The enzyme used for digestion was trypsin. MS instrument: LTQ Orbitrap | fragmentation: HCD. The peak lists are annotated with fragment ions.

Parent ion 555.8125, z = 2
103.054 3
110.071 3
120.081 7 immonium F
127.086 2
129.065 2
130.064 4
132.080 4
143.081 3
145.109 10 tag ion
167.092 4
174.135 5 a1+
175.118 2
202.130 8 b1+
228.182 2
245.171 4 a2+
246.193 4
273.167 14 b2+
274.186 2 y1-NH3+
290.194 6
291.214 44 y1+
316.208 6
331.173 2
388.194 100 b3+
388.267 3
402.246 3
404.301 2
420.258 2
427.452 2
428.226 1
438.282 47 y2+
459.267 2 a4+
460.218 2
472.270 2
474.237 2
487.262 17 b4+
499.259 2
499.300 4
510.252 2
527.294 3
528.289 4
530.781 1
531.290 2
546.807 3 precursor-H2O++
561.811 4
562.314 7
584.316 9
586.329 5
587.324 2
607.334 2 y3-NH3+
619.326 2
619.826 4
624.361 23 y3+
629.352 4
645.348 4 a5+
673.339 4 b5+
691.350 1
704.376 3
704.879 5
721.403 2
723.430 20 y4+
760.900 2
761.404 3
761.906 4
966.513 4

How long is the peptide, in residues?
7 residues in total.

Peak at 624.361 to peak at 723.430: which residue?
The gap amounts to 99.069; the matching residue is valine (V) at residue mass 99.068.

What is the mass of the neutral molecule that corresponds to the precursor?
M = (m/z − 1.00728) × 2 = 1109.610 Da.

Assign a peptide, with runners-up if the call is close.
(itraq4)-GADVWFK(itraq4), 99%